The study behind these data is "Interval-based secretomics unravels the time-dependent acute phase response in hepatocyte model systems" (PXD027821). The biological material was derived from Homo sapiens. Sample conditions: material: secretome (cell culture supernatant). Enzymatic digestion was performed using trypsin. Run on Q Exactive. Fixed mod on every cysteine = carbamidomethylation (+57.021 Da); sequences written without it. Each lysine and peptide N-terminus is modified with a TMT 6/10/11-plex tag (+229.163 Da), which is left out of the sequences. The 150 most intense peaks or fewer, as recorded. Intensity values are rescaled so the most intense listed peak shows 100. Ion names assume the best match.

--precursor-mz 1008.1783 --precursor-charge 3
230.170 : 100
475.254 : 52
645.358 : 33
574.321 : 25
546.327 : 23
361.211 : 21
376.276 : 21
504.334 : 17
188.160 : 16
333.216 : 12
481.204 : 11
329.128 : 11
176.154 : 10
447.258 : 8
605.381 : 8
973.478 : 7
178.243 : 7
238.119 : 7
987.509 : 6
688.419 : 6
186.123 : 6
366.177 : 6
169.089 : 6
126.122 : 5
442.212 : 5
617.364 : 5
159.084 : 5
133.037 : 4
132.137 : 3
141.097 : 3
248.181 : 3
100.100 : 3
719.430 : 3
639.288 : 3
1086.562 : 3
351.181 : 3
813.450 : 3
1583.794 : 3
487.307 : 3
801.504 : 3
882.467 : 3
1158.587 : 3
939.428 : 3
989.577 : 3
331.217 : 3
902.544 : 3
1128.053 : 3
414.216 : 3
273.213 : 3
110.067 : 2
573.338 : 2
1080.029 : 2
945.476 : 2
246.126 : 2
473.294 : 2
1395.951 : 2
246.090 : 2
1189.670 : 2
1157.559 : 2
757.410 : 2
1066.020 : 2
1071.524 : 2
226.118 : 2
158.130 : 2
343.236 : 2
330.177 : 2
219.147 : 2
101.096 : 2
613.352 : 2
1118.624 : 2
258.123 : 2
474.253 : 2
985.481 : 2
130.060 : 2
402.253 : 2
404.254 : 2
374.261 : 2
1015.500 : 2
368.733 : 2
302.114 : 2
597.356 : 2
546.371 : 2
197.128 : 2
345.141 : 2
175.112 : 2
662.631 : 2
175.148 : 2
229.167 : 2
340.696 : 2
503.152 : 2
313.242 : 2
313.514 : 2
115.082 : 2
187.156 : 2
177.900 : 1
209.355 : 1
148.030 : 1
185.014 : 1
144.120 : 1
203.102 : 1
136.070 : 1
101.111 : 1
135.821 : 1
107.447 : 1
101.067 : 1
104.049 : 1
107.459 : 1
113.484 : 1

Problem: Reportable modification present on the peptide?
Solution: Yes. To report: oxidation on M19.

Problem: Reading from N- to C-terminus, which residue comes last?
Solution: Lysine, symbol K.

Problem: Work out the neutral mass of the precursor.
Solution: First m/z − 1.00728, then × 3: 3021.513 Da.

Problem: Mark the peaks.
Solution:
376.276 y1+
504.334 y2+
605.381 y3+
361.211 b1+
475.254 b2+
574.321 b3+
645.358 b4+
813.450 b6+
973.478 b7+
1086.562 b8+
1583.794 b12+
985.481 b15++
487.307 y2-NH3+
688.419 y4-CH4SO+
801.504 y5-CH4SO+
989.577 y7-CH4SO+
1118.624 y8-CH4SO+
1189.670 y9-CH4SO+
333.216 a1+
447.258 a2+
546.327 a3+
617.364 a4+
258.123 int(WA)
302.114 int(DW)
329.128 int(PAC)
442.212 int(PACL)
230.170 cleaved tag
126.122 tag reporter

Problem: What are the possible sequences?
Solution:
1) MNVAPACLPERDWAESTLM(ox)TQK, secure

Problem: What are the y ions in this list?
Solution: y1, y2 and y3.

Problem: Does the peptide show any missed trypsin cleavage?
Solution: Missed cleavage count: 1; located after R11.

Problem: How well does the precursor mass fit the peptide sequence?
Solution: The error is +0.1 ppm, given a calculated m/z of 1008.1782.

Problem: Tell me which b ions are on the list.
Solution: b1, b2, b3, b4, b6, b7, b8, b12 and b15.